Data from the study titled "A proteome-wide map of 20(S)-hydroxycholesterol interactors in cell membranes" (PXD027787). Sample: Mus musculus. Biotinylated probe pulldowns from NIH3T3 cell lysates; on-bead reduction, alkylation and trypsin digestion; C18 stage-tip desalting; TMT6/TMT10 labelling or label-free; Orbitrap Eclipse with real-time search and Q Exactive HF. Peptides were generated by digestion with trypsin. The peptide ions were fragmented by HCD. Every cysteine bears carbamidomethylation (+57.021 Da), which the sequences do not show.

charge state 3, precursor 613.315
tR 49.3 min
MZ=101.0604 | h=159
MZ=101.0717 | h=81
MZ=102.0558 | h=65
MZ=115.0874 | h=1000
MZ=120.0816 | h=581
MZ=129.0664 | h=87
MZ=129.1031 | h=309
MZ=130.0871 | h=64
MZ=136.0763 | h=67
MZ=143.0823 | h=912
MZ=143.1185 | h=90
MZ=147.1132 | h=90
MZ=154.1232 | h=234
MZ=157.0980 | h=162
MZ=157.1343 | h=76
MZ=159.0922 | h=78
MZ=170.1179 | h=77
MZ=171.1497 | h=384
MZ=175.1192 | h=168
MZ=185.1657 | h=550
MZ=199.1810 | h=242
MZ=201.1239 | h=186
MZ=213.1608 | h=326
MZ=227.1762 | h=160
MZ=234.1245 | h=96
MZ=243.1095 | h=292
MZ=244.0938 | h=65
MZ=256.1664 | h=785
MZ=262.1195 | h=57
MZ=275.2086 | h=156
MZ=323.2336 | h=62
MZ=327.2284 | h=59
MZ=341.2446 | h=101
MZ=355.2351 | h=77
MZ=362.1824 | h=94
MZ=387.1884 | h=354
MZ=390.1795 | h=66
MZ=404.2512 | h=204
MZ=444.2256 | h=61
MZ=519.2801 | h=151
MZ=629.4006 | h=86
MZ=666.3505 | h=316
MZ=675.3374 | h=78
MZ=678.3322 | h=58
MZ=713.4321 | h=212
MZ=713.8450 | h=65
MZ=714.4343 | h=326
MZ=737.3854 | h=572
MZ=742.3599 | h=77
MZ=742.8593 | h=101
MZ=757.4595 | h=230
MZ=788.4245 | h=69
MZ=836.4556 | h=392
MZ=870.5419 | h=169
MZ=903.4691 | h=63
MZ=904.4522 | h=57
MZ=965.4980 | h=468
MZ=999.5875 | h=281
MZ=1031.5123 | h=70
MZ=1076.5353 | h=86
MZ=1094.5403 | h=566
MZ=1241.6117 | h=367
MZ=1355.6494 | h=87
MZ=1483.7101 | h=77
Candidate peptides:
#1 (+43.01)-VLVGANFEEVAFDEKK: 0.85
Molecular formula: C83H128N20O27
Matched intensity: 68%
Bond coverage: 15 of 15
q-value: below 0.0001
Taxon: Mus musculus
Assigned peaks:
101.0717,internal GA-CO
102.0558,imm. E
115.0874,a1
120.0816,imm. F
129.0664,internal GA
129.1031,y1-H2O
130.0871,y1-NH3
143.0823,b1
147.1132,y1
157.0980,internal VG
185.1657,internal LV-CO
213.1608,internal LV
234.1245,internal NF-CO
243.1095,internal GAN
256.1664,b2
262.1195,internal NF
275.2086,y2
355.2351,b3
390.1795,internal GANF
404.2512,y3
519.2801,y4
666.3505,y5
678.3322,y11++
713.8450,y12++
737.3854,y6
742.3599,y13++
742.8593,y13++ iso1
836.4556,y7
965.4980,y8
1076.5353,y9-H2O
1094.5403,y9
1241.6117,y10
1355.6494,y11
1483.7101,y13